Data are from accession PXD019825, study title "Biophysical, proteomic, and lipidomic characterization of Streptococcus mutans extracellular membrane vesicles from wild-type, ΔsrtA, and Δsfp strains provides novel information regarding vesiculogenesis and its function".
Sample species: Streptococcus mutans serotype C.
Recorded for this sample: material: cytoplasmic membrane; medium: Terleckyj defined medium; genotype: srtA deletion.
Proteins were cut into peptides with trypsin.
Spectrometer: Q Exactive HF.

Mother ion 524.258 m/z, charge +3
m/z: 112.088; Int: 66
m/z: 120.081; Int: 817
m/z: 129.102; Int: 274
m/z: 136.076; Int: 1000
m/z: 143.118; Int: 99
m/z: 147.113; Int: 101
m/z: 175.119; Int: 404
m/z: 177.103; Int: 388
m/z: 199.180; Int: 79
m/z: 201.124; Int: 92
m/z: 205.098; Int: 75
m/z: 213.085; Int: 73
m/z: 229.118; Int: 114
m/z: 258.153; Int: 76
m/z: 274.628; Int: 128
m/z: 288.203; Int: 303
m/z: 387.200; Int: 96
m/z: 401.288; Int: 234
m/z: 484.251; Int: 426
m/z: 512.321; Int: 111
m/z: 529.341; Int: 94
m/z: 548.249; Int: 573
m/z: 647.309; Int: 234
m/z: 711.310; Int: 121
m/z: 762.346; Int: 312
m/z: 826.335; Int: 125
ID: GFLSGLGIDYPEM(+15.99)R
Match confidence: probable, 90%
Modifications: oxidation on M13 | Calculated mass: 1569.7497 Da | Intensity explained: 73% | Bonds covered: 5 of 13 | Protein match: Penicillin-binding protein 1a membrane carboxypeptidase (pbp1a, Q8DVL4) | Position in protein: 441-454 | Observed mass: 1569.752 Da
Interpreted peaks:
- R-NH3 immonium, 112.088
- F immonium, 120.081
- Y immonium, 136.076
- y1, 175.119
- a2, 177.103
- int LS, 201.124
- b2, 205.098
- int ID, 229.118
- y4++, 274.628
- b4-H2O, 387.200
- y4-CH4SO, 484.251
- y4, 548.249
- y5-CH4SO, 647.309
- y5, 711.310
- y6, 826.335